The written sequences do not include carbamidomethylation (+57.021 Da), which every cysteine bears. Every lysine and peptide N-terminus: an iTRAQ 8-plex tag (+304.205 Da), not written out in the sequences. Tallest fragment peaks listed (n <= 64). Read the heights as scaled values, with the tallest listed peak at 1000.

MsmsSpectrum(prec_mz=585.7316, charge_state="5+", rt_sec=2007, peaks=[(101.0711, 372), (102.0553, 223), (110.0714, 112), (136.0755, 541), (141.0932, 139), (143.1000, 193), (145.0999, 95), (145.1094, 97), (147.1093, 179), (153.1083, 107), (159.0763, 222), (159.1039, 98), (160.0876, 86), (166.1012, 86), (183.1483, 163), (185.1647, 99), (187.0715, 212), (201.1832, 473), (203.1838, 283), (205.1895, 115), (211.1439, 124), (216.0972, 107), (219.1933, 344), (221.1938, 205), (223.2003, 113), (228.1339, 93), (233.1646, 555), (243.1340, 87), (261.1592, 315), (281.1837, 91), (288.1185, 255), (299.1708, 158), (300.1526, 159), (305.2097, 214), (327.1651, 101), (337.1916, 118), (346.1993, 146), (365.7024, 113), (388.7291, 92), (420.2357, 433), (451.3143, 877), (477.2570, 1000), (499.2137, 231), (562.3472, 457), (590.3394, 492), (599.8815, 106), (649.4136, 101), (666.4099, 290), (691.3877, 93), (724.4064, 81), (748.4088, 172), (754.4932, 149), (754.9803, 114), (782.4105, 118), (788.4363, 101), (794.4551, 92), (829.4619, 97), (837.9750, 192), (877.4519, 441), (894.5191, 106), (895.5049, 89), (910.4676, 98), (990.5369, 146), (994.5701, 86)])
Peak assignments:
* 101.0711 = immonium Q
* 102.0553 = immonium E
* 288.1185 = int TGE
* 299.1708 = int VQA
* 300.1526 = int GEL
* 305.2097 = intact tag
* 388.7291 = y4-H2O^2
* 420.2357 = b1
* 451.3143 = y1
* 477.2570 = b2
* 562.3472 = a3
* 590.3394 = b3
* 666.4099 = y3
* 691.3877 = b4
* 724.4064 = y10^2
* 748.4088 = b5
* 788.4363 = y11^2
* 794.4551 = y4
* 829.4619 = y12-NH3^2
* 837.9750 = y12^2
* 877.4519 = b6
* 894.5191 = y13^2
* 990.5369 = b7
* 994.5701 = y6
Possible sequences:
  DGITGELFIVQARPETVQSQK: 99%
Mods: only the fixed ones
Matched intensity: 49%
Bond coverage: 15 of 20
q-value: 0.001
Source protein: Phosphoenolpyruvate synthase (MAE_02620, B0JM67)
Measured neutral mass: 2923.622 Da
Order taken from the database: A12-E15, T16-V17, S19-Q20

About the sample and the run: The analysed material came from Microcystis aeruginosa. The sample: strain: FACHB-905; material: cells; medium: BG-11 with varied phosphorus; time: 7 days; mixed conditions: phosphorus 5.4 mg/L (2 replicates), 0.054 mg/L (3 replicates), 0 mg/L (3 replicates); fraction: SCX fraction 10. Digestion of the proteins employed trypsin. Data were collected with HCD fragmentation on Q Exactive HF.